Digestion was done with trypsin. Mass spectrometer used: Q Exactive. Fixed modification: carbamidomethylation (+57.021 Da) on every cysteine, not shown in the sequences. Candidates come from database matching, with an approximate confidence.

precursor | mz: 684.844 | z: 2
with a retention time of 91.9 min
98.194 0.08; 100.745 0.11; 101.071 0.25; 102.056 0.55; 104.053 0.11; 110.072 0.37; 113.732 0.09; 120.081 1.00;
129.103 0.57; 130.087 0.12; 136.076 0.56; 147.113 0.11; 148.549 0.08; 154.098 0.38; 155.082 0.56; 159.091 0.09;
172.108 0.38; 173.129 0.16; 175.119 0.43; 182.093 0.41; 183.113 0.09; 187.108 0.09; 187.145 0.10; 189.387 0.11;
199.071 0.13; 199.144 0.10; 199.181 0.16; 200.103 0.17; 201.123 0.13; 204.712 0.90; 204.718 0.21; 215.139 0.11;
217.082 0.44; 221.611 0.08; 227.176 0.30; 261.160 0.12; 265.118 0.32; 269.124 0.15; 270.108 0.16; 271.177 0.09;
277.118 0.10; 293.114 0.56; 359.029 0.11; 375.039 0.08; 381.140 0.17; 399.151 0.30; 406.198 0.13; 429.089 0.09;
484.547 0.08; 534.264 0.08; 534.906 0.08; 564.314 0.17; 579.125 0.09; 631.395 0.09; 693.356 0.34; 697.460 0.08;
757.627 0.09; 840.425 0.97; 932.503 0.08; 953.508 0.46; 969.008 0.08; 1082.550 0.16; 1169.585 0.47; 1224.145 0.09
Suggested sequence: QASELFEEFLR (99%)
Modifications: none | Monoisotopic mass: 1367.6721 Da | Cleavages seen: 7 of 10 | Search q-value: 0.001 | Precursor neutral mass: 1367.673 Da
Ion assignments: 120.081: immonium F, 840.425: y6, 102.056: immonium E, 1169.585: y9, 953.508: y7, 175.119: y1, 182.093: b2-18, 172.108: a2, 693.356: y5, 399.151: b4-17, 101.071: a1, 564.314: y4, 200.103: b2, 1082.550: y8, 270.108: b3-17, 269.124: b3-18, 271.177: y2-17